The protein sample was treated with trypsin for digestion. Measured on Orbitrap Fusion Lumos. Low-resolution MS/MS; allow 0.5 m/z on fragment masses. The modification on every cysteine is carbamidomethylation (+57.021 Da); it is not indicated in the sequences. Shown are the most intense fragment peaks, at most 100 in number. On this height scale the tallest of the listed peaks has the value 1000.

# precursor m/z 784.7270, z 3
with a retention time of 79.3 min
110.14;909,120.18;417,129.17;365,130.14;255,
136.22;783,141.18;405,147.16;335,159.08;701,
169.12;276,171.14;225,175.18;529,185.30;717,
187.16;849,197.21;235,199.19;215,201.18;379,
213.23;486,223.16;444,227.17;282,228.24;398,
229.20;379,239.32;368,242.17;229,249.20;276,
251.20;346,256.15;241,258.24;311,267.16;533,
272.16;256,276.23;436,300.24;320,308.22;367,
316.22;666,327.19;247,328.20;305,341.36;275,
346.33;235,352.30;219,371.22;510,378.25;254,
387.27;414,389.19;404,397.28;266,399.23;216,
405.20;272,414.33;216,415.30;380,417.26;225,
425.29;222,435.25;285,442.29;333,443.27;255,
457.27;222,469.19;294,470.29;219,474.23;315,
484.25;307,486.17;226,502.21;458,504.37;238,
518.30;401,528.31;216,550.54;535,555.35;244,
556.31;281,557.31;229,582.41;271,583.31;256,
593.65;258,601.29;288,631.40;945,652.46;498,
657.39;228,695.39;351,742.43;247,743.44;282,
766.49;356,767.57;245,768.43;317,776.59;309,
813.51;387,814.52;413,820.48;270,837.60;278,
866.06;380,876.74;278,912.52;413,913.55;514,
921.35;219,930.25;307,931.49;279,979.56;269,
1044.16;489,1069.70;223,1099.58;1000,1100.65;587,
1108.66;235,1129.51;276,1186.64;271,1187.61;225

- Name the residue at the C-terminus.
  Lysine (K)

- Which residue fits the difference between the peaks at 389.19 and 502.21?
  The residue matching the gap of 113.02 is leucine or isoleucine (L/I), residue mass 113.08.

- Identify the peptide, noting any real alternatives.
  GESDLVLSYTTSPAYHIIEEK - 99%

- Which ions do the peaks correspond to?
  110.14 (imm. H) | 129.17 (y(1)-18) | 136.22 (imm. Y) | 147.16 (y(1)) | 159.08 (a(2)) | 169.12 (b(2)-18) | 187.16 (b(2)) | 256.15 (b(3)-18) | 276.23 (y(2)) | 389.19 (b(4)) | 405.20 (y(3)) | 484.25 (b(5)-18) | 502.21 (b(5)) | 518.30 (y(4)) | 601.29 (b(6)) | 631.40 (y(5)) | 768.43 (y(6)) | 776.59 (y(13)^2) | 876.74 (y(15)^2) | 931.49 (y(7)) | 1099.58 (y(9)) | 1100.65 (y(9)+i) | 1186.64 (y(10)) | 1187.61 (y(10)+i)

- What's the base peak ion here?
  The peak at m/z 1099.58 is assigned to y(9), which represents the last 9 residues (PAYHIIEEK), charge 1+.